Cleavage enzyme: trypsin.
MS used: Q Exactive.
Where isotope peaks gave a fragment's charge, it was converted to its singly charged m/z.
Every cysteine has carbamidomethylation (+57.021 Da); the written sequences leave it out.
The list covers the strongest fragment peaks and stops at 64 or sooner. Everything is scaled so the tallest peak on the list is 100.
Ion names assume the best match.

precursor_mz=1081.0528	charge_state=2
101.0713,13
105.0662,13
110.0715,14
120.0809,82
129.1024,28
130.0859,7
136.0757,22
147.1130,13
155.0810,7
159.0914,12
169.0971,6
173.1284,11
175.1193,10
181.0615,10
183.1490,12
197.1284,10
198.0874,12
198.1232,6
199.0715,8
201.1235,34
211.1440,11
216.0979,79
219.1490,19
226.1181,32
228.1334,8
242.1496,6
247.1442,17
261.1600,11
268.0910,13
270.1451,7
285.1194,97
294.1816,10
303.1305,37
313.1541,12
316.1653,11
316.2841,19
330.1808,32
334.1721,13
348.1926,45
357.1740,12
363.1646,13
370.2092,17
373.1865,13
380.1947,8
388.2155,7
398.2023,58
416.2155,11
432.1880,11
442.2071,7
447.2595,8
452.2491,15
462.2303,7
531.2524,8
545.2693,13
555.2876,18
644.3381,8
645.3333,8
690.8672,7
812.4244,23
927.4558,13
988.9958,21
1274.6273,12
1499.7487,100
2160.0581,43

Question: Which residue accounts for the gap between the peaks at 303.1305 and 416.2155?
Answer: The residue matching the gap of 113.0850 is leucine or isoleucine (L/I), residue mass 113.0841.

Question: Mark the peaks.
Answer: 147.1130 [y(1)], 294.1816 [y(2)], 555.2876 [y(4)], 812.4244 [y(7)], 927.4558 [y(8)], 1274.6273 [y(11)], 1499.7487 [y(13)], 216.0979 [b(2)], 303.1305 [b(3)], 416.2155 [b(4)], 129.1024 [y(1)-H2O], 130.0859 [y(1)-NH3], 198.0874 [b(2)-H2O], 199.0715 [b(2)-NH3], 285.1194 [b(3)-H2O], 398.2023 [b(4)-H2O], 545.2693 [b(5)-H2O], 644.3381 [b(6)-H2O], 645.3333 [b(6)-NH3], 388.2155 [a(4)], 173.1284 [SI-CO internal], 197.1284 [VP internal], 198.1232 [PQ-CO internal], 201.1235 [SI internal], 219.1490 [FV-CO internal], 226.1181 [PQ internal], 228.1334 [LN internal], 247.1442 [FV internal], 261.1600 [IF internal], 330.1808 [SIF-H2O internal], 348.1926 [SIF internal], 363.1646 [QFS internal], 373.1865 [PQF internal], 447.2595 [SIFV internal], 101.0713 [imm(Q)], 120.0809 [imm(F)]

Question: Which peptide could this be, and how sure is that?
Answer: SQSIFVPQFSIDSGLNFFK
P(correct): 99%
Competing matches: none

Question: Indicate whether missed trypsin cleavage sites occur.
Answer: None were missed.

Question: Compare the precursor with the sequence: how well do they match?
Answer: Taking 1081.0519 as the calculated m/z, the error equals +0.9 ppm.

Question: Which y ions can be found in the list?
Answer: y1, y2, y4, y7, y8, y11 and y13.

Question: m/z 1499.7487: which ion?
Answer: The peak at m/z 1499.7487 is the ion y(13), which here means the last 13 residues (PQFSIDSGLNFFK), charge 1+.